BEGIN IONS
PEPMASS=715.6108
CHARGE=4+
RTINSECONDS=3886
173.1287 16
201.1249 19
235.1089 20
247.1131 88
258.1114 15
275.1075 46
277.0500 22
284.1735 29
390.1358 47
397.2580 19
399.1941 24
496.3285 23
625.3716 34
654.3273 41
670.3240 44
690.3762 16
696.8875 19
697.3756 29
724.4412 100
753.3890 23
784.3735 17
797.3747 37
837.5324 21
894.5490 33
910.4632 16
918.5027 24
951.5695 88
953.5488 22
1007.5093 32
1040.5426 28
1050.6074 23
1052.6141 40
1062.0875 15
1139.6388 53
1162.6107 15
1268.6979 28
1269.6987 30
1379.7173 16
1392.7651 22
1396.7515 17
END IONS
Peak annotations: 284.17 y(2), 397.26 y(3), 496.33 y(4), 625.37 y(5), 724.44 y(6), 837.53 y(7), 894.55 y(8), 951.57 y(9), 1052.61 y(10), 1268.70 y(12), 1396.75 y(13), 918.50 y(17)^2+, 275.11 b(2), 390.14 b(3), 1379.72 y(13)-NH3, 247.11 a(2), 235.11 internal FS, 258.11 internal QE, 277.05 internal C(+58.01)D, 1269.70 y(12) isotope
Peptide call: IC(+58.01)DFSNASKPQTIQESTGGIVEVLHK (confidence 99%)
Molecular formula: C123H199N33O43S | Calculated mass: 2858.4120 Da | Intensity explained: 59% | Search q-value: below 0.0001 | Neutral mass: 2858.414 Da | Order not shown by the fragments: I1-C2, F4-K9, P10-I13, E15-S16, H25-K26

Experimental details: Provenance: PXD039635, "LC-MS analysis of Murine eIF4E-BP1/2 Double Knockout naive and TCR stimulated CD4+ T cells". Sample organism: Mus musculus. Experimental condition: material: CD4+ T cells. The protease here was trypsin. Mass spectrometer used: Orbitrap Fusion.